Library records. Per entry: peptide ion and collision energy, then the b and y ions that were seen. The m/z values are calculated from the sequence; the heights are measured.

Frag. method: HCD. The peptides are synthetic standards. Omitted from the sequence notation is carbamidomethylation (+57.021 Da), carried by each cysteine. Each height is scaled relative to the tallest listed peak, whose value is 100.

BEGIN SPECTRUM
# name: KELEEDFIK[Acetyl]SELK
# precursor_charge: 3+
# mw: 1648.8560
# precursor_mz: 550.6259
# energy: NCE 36
| m/z | Intensität | Zuordnung |
| :--- | :--- | :--- |
| 147.113 | 9 | y1 |
| 258.145 | 6 | b2 |
| 371.229 | 8 | b3 |
| 500.271 | 18 | b4 |
| 629.314 | 10 | b5 |
| 646.377 | 100 | y5 |
| 744.341 | 58 | b6 |
| 759.461 | 10 | y6 |
| 891.409 | 39 | b7 |
| 906.529 | 1 | y7 |
END SPECTRUM

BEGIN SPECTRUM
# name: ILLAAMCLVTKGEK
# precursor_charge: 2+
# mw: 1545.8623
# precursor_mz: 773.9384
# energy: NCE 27
| m/z | Intensität | Zuordnung |
| :--- | :--- | :--- |
| 147.113 | 6 | y1 |
| 227.175 | 35 | b2 |
| 333.177 | 9 | y3 |
| 340.259 | 16 | b3 |
| 411.297 | 6 | b4 |
| 461.272 | 4 | y4 |
| 467.755 | 1 | y8++ |
| 482.334 | 5 | b5 |
| 533.275 | 2 | y9++ |
| 562.320 | 11 | y5 |
| 568.794 | 4 | y10++ |
| 604.312 | 17 | y11++ |
| 613.374 | 3 | b6 |
| 660.854 | 47 | y12++ |
| 717.396 | 13 | y13++ |
| 773.405 | 100 | b7 |
| 886.489 | 3 | b8 |
| 934.503 | 19 | y8 |
| 985.557 | 3 | b9 |
| 1065.543 | 23 | y9 |
| 1086.605 | 2 | b10 |
| 1136.580 | 26 | y10 |
| 1207.617 | 24 | y11 |
| 1320.701 | 18 | y12 |
| 1400.764 | 4 | b13 |
END SPECTRUM

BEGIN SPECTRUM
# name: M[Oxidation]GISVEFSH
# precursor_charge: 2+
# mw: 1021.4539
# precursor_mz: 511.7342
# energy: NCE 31
| m/z | Intensität | Zuordnung |
| :--- | :--- | :--- |
| 156.077 | 100 | y1 |
| 205.064 | 38 | b2 |
| 243.109 | 29 | y2 |
| 318.148 | 62 | b3 |
| 390.177 | 19 | y3 |
| 405.180 | 3 | b4 |
| 519.220 | 25 | y4 |
| 618.288 | 15 | y5 |
| 705.320 | 83 | y6 |
| 818.404 | 8 | y7 |
| 867.392 | 1 | b8 |
| 875.426 | 12 | y8 |
END SPECTRUM

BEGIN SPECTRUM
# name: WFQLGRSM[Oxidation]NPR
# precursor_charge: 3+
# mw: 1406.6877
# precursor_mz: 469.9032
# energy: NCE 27
| m/z | Intensität | Zuordnung |
| :--- | :--- | :--- |
| 272.172 | 2 | y2 |
| 334.155 | 6 | b2 |
| 386.215 | 1 | y3 |
| 417.206 | 14 | y7++ |
| 462.214 | 2 | b3 |
| 473.748 | 32 | y8++ |
| 537.777 | 100 | y9++ |
| 611.311 | 95 | y10++ |
END SPECTRUM

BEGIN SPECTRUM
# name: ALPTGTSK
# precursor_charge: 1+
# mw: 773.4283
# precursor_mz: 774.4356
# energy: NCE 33
| m/z | Intensität | Zuordnung |
| :--- | :--- | :--- |
| 147.113 | 2 | y1 |
| 185.128 | 3 | b2 |
| 234.145 | 6 | y2 |
| 335.193 | 7 | y3 |
| 392.214 | 16 | y4 |
| 440.250 | 1 | b5 |
| 493.262 | 9 | y5 |
| 541.298 | 3 | b6 |
| 590.314 | 100 | y6 |
| 703.398 | 4 | y7 |
END SPECTRUM

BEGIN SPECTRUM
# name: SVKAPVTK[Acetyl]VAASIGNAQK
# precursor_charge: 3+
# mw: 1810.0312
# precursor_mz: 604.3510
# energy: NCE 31
| m/z | Intensität | Zuordnung |
| :--- | :--- | :--- |
| 147.113 | 24 | y1 |
| 187.108 | 13 | b2 |
| 242.150 | 10 | b5++ |
| 275.171 | 8 | y2 |
| 315.203 | 9 | b3 |
| 346.208 | 13 | y3 |
| 386.240 | 22 | b4 |
| 427.261 | 38 | b8++ |
| 460.251 | 12 | y4 |
| 476.795 | 17 | b9++ |
| 512.313 | 12 | b10++ |
| 517.273 | 73 | y5 |
| 582.361 | 18 | b6 |
| 630.357 | 35 | y6 |
| 683.409 | 15 | b7 |
| 717.389 | 71 | y7 |
| 788.426 | 84 | y8 |
| 853.514 | 60 | b8 |
| 859.463 | 100 | y9 |
| 952.583 | 9 | b9 |
| 958.532 | 36 | y10 |
END SPECTRUM

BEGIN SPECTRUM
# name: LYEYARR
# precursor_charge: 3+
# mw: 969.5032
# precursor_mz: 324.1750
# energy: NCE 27
| m/z | Intensität | Zuordnung |
| :--- | :--- | :--- |
| 175.119 | 10 | y1 |
| 283.164 | 16 | y4++ |
| 347.685 | 37 | y5++ |
| 402.257 | 2 | y3 |
| 429.217 | 100 | y6++ |
| 565.320 | 5 | y4 |
| 694.363 | 3 | y5 |
END SPECTRUM